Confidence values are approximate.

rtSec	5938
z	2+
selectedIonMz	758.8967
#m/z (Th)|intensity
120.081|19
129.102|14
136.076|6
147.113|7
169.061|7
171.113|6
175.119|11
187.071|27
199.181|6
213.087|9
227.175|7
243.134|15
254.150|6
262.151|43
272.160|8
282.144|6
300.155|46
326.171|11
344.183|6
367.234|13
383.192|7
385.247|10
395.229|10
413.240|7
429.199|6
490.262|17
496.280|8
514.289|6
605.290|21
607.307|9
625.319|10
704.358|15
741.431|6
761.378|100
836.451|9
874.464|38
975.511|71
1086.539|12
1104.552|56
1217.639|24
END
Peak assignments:
175.119 y1
262.151 y2
490.262 y4
605.290 y5
704.358 y6
761.378 y7
874.464 y8
975.511 y9
1104.552 y10
1217.639 y11
187.071 b2
300.155 b3
413.240 b4
1086.539 y10-H2O
169.061 b2-H2O
282.144 b3-H2O
395.229 b4-H2O
625.319 b6-H2O
272.160 a3
385.247 a4
171.113 internal GL
199.181 internal LL-CO
227.175 internal LL
243.134 internal LE
326.171 internal LET-H2O
344.183 internal LET
First choice: EGLLETLGVDLDSR
P(correct): 99%
Monoisotopic mass: 1515.7781 Da
Error: +0.5 ppm
Intensity explained: 83%
Backbone bonds with an ion: 11 of 13
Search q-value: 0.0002
Order not fixed by the main ion series: E1-G2, L11-D12

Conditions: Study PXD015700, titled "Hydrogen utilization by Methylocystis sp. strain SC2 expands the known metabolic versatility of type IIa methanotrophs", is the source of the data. The sample was obtained from Methylocystis hydrogenophila. Cell pellets lysed by sonication in 2% sodium deoxycholate with TCEP at 95 °C, alkylated with iodoacetamide, digested with LysC and trypsin, SDC removed with TFA, C18 desalted; label-free LC-MS/MS on Q Exactive. Sample conditions: strain: SC2; material: cells. The proteins had been digested by trypsin. For these measurements the instrument was Q Exactive.